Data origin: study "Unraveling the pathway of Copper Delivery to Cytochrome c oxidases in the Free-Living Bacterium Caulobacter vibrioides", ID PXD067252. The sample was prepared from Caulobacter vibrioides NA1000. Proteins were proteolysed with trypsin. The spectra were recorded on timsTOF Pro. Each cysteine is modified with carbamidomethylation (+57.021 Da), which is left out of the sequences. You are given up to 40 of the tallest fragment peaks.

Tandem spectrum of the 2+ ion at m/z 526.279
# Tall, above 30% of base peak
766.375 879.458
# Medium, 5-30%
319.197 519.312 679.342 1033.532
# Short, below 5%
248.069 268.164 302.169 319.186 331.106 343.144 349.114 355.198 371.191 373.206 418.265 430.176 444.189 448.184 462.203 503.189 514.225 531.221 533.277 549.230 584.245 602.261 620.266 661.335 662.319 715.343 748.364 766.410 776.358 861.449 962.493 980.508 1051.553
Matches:
#1 ATISCTVTAK [very high]
Modifications: only the fixed ones; Calculated mass: 1050.5379 Da; Cleavages seen: 7 of 9; Source protein: TonB1 protein (tonB1, A0A0H3C912); Position in protein: 178-187
Labelled peaks:
319.20  y3
418.27  y4
519.31  y5
679.34  y6
766.38  y7
879.46  y8
980.51  y9
373.21  b4
302.17  y3-NH3
661.34  y6-H2O
662.32  y6-NH3
748.36  y7-H2O
861.45  y8-H2O
962.49  y9-H2O
268.16  b3-H2O
355.20  b4-H2O
715.34  b7-H2O
248.07  internal-SC
331.11  internal-SCT-H2O
349.11  internal-SCT
448.18  internal-SCTV
462.20  internal-TISC